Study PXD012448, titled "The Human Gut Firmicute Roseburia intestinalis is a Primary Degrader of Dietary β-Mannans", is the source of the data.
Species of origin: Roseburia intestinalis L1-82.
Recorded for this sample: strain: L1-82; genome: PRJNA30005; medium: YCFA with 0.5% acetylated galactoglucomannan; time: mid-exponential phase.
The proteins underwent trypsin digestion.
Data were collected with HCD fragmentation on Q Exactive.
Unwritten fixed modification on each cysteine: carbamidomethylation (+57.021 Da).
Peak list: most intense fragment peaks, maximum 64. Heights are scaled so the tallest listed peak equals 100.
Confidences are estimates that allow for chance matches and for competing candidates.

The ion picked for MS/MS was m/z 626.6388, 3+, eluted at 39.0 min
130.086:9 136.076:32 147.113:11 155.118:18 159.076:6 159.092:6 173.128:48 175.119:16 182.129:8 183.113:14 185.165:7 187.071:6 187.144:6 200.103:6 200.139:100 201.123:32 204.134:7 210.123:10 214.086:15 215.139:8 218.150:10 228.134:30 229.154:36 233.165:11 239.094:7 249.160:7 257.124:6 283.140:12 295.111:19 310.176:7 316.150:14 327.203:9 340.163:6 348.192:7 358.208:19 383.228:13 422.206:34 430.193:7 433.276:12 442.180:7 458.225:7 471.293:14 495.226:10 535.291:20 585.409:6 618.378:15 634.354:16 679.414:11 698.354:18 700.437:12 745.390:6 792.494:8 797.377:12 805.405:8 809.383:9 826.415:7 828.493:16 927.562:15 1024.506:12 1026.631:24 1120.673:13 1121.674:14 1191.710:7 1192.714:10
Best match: TVFM[Oxidation]FPGQGAQYIGM[Oxidation]AK
Conf.: 99%
Calculated mass: 1876.8852 Da; Cleavages seen: 9 of 16; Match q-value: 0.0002; Protein match: Malonyl CoA-acyl carrier protein transacylase (fabD, A0AAQ2U903); Location: 33-49; Organism: Roseburia intestinalis; Measured neutral mass: 1876.895 Da; Order not fixed by the main ion series: T1-V2, F5-A10, G14-M15
Ions assigned: 200.139 [y2-18] | 173.128 [a2] | 422.206 [y4] | 136.076 [immonium Y] | 201.123 [b2] | 535.291 [y5] | 358.208 [y4-64] | 698.354 [y6] | 634.354 [y6-64] | 183.113 [b2-18] | 471.293 [y5-64] | 283.140 [internal PGQ] | 147.113 [y1] | 495.226 [b4] | 218.150 [y2] | 809.383 [y7-17] | 130.086 [y1-17] | 348.192 [b3] | 442.180 [internal FM[Oxidation]F] | 826.415 [y7] | 257.124 [internal QGA] | 340.163 [internal PGQG]